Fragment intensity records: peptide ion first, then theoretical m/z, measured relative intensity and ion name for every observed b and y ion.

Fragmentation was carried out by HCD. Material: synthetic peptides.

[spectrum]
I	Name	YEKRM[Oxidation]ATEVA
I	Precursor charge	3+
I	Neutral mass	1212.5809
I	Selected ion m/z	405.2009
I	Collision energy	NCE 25
[189.123,7] "y2",
[293.113,15] "b2",
[398.195,2] "b6^2",
[448.718,10] "b7^2",
[513.240,100] "b8^2",
[562.774,39] "b9^2",
[577.309,1] "b4",
[724.345,1] "b5",
[795.382,4] "b6",
[896.429,1] "b7",
[1025.472,8] "b8"

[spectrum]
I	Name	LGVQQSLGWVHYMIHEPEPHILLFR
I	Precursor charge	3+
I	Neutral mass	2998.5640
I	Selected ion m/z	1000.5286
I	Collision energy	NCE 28
[171.113,10] "b2",
[175.119,28] "y1",
[270.181,19] "b3",
[398.240,20] "b4",
[526.298,18] "b5",
[561.327,20] "y9^2",
[694.378,25] "y11^2",
[726.414,14] "b7",
[816.440,15] "y13^2",
[875.448,21] "b15^2",
[895.551,31] "y7",
[939.970,35] "b16^2",
[966.501,32] "y15^2",
[1053.017,17] "b18^2",
[1121.647,100] "y9",
[1137.586,28] "y18^2",
[1194.128,21] "y19^2",
[1237.644,33] "y20^2",
[1250.689,19] "y10"

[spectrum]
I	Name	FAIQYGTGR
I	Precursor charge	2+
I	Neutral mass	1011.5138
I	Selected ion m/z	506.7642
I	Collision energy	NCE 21
[175.119,2] "y1",
[219.113,81] "b2",
[232.140,5] "y2",
[332.197,32] "b3",
[333.188,8] "y3",
[341.169,10] "y6^2",
[390.210,60] "y4",
[397.711,99] "y7^2",
[433.230,5] "y8^2",
[460.255,26] "b4",
[553.273,94] "y5",
[623.319,15] "b5",
[680.340,2] "b6",
[681.331,100] "y6",
[781.388,1] "b7",
[794.416,54] "y7",
[838.409,1] "b8",
[865.453,13] "y8"

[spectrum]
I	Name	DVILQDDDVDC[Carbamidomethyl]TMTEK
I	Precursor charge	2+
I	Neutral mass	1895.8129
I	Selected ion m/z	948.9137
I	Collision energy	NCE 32
[147.113,11] "y1",
[215.103,100] "b2",
[276.155,6] "y2",
[328.187,95] "b3",
[377.203,16] "y3",
[441.271,15] "b4",
[508.244,12] "y4",
[609.291,14] "y5",
[769.322,26] "y6",
[884.349,33] "y7",
[983.417,14] "y8",
[1098.444,12] "y9",
[1213.471,23] "y10",
[1328.498,50] "y11",
[1456.557,15] "y12",
[1569.641,17] "y13"

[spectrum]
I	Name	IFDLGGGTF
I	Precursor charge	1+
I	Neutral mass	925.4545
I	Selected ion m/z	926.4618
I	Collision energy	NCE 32
[166.086,6] "y1",
[261.160,19] "b2",
[267.134,7] "y2",
[324.155,2] "y3",
[376.187,100] "b3",
[438.198,5] "y5",
[489.271,1] "b4",
[546.292,3] "b5",
[551.282,5] "y6",
[603.314,1] "b6",
[660.335,3] "b7",
[666.309,1] "y7",
[761.383,2] "b8"

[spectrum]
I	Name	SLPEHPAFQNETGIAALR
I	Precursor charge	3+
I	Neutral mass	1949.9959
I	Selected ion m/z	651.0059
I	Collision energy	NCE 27
[175.119,5] "y1",
[201.123,30] "b2",
[272.184,1] "y5^2",
[288.203,3] "y2",
[298.176,1] "b3",
[351.219,2] "y7^2",
[359.240,9] "y3",
[430.277,34] "y4",
[504.251,1] "b9^2",
[536.791,1] "y10^2",
[543.361,11] "y5",
[561.272,2] "b10^2",
[564.278,3] "b5",
[600.383,57] "y6",
[625.794,4] "b11^2",
[676.318,1] "b12^2",
[694.370,9] "y13^2",
[701.430,54] "y7",
[704.828,2] "b13^2",
[761.370,1] "b14^2",
[762.900,10] "y14^2",
[827.421,2] "y15^2",
[830.473,10] "y8",
[832.407,1] "b16^2",
[875.947,100] "y16^2",
[879.436,5] "b8",
[944.516,13] "y9",
[1007.495,6] "b9",
[1072.575,2] "y10",
[1219.643,1] "y11",
[1250.580,2] "b11",
[1290.680,2] "y12",
[1387.733,11] "y13",
[1408.649,1] "b13"

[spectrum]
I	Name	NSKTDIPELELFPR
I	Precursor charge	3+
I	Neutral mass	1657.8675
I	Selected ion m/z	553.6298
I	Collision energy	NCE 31
[175.119,12] "y1",
[202.082,2] "b2",
[210.124,2] "y3^2",
[272.172,34] "y2",
[273.630,2] "b5^2",
[330.172,7] "b6^2",
[378.698,7] "b7^2",
[387.729,2] "y6^2",
[419.240,56] "y3",
[431.225,2] "b4",
[443.219,3] "b8^2",
[499.761,2] "b9^2",
[500.777,37] "y8^2",
[532.324,100] "y4",
[546.252,25] "b5",
[659.336,82] "b6",
[661.367,96] "y5",
[729.404,2] "y12^2",
[774.451,67] "y6",
[885.431,58] "b8",
[903.493,30] "y7",
[998.515,3] "b9",
[1000.546,19] "y8",
[1127.558,8] "b10"

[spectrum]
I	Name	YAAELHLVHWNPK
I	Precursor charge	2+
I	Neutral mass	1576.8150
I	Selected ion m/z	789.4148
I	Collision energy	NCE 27
[147.113,28] "y1",
[235.108,20] "b2",
[244.166,100] "y2",
[306.145,16] "b3",
[358.208,35] "y3",
[435.187,24] "b4",
[515.783,19] "y8^2",
[517.775,4] "b9^2",
[544.288,33] "y4",
[548.271,13] "b5",
[572.325,21] "y9^2",
[610.814,5] "b10^2",
[636.846,20] "y10^2",
[667.836,39] "b11^2",
[672.365,44] "y11^2",
[681.347,50] "y5",
[685.330,33] "b6",
[707.883,15] "y12^2",
[716.362,11] "b12^2",
[780.415,75] "y6",
[798.414,39] "b7",
[893.499,38] "y7",
[897.483,40] "b8",
[1030.558,59] "y8",
[1034.542,26] "b9",
[1143.642,18] "y9",
[1220.621,20] "b10",
[1272.685,5] "y10",
[1334.664,59] "b11",
[1343.722,7] "y11"

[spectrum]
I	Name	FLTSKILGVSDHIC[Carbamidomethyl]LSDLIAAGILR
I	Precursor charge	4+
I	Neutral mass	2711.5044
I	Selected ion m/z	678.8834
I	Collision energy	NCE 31
[175.119,8] "y1",
[261.160,9] "b2",
[288.203,6] "y2",
[300.695,4] "y6^2",
[357.237,3] "y7^2",
[362.207,2] "b3",
[401.287,6] "y3",
[458.309,61] "y4",
[524.613,3] "b14^3",
[529.346,64] "y5",
[600.383,100] "y6",
[629.661,3] "b17^3",
[690.419,6] "b6",
[706.401,4] "b13^2",
[713.467,14] "y7",
[786.416,8] "b14^2",
[803.503,6] "b7",
[842.958,9] "b15^2",
[886.474,5] "b16^2",
[943.988,93] "b17^2",
[959.592,3] "b9",
[1000.530,58] "b18^2",
[1057.072,7] "b19^2"

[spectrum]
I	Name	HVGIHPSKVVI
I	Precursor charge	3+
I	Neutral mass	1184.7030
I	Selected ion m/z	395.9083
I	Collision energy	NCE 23
[132.102,100] "y1",
[237.135,25] "b2",
[272.653,68] "b5^2",
[321.713,97] "y6^2",
[390.242,24] "y7^2",
[407.240,46] "b4",
[475.295,25] "y9^2",
[478.277,57] "b9^2",
[524.829,31] "y10^2",
[527.811,70] "b10^2",
[544.299,52] "b5",
[642.419,54] "y6"

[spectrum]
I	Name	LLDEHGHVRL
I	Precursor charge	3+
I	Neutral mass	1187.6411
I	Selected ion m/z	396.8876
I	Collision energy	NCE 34
[132.102,1] "y1",
[227.175,4] "b2",
[262.669,2] "y4^2",
[288.203,14] "y2",
[291.180,5] "y5^2",
[342.202,1] "b3",
[359.709,90] "y6^2",
[387.271,19] "y3",
[424.230,16] "y7^2",
[481.744,56] "y8^2",
[524.330,27] "y4",
[529.281,4] "b9^2",
[538.286,21] "y9^2",
[581.352,100] "y5",
[718.411,18] "y6",
[847.453,5] "y7",
[962.480,5] "y8"

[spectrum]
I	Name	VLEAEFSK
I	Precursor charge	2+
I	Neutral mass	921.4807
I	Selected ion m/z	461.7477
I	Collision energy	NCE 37
[147.113,90] "y1",
[213.160,46] "b2",
[234.145,99] "y2",
[381.213,95] "y3",
[510.256,18] "y4",
[581.293,63] "y5",
[710.336,100] "y6",
[823.420,42] "y7"

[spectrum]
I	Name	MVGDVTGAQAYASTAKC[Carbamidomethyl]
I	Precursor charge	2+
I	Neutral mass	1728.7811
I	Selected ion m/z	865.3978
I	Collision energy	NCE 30
[179.048,10] "y1",
[231.116,49] "b2",
[288.138,8] "b3",
[307.143,24] "y2",
[378.181,11] "y3",
[403.165,63] "b4",
[479.228,17] "y4",
[502.233,17] "b5",
[566.260,37] "y5",
[603.281,5] "b6",
[637.297,33] "y6",
[731.339,7] "b8",
[800.361,37] "y7",
[859.398,5] "b9",
[871.398,38] "y8",
[930.435,7] "b10",
[999.456,26] "y9",
[1070.494,20] "y10",
[1127.515,67] "y11",
[1228.563,100] "y12",
[1327.631,19] "y13",
[1442.658,5] "y14",
[1499.679,32] "y15"